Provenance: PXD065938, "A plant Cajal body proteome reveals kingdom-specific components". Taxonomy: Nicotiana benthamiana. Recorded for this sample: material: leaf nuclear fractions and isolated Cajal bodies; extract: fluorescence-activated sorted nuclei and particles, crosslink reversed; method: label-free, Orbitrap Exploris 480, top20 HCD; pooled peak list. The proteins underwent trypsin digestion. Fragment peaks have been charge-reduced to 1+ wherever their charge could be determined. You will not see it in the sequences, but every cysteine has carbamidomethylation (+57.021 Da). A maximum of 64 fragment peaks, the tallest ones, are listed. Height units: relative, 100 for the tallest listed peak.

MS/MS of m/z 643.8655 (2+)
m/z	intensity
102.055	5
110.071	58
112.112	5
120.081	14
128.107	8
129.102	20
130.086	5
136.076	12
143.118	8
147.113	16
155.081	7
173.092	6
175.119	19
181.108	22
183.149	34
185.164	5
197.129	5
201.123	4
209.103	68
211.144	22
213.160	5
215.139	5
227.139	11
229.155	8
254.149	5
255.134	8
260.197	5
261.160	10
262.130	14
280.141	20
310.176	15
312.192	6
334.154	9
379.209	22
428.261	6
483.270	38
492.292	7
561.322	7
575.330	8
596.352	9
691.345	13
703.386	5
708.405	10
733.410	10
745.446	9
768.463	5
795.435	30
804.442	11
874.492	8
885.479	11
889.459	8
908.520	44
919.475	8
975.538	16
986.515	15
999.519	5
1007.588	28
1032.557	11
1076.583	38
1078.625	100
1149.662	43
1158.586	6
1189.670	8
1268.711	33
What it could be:
- HAAVISGLSLYR, 0.99
Molecular formula: C58H95N17O16; Error: +1.7 ppm; Matched intensity: 50%; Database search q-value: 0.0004; Order taken from the database: G7-Y11
Ions assigned:
102.055	5	?
110.071	58	imm(H)
112.112	5	?
120.081	14	?
128.107	8	?
129.102	20	?
130.086	5	?
136.076	12	imm(Y)
143.118	8	?
147.113	16	?
155.081	7	?
173.092	6	?
175.119	19	y1+
181.108	22	a2+
183.149	34	?
185.164	5	int. VI-CO
197.129	5	?
201.123	4	int. IS
209.103	68	b2+
211.144	22	?
213.160	5	int. VI
215.139	5	?
227.139	11	?
229.155	8	?
254.149	5	?
255.134	8	?
260.197	5	?
261.160	10	?
262.130	14	b3-H2O+
280.141	20	b3+
310.176	15	?
312.192	6	?
334.154	9	?
379.209	22	b4+
428.261	6	?
483.270	38	?
492.292	7	b5+
561.322	7	?
575.330	8	y11++
596.352	9	?
691.345	13	?
703.386	5	?
708.405	10	y6+
733.410	10	?
745.446	9	?
768.463	5	?
795.435	30	y7+
804.442	11	?
874.492	8	?
885.479	11	?
889.459	8	?
908.520	44	y8+
919.475	8	?
975.538	16	?
986.515	15	?
999.519	5	?
1007.588	28	y9+
1032.557	11	?
1076.583	38	?
1078.625	100	y10+
1149.662	43	y11+
1158.586	6	?
1189.670	8	?
1268.711	33	?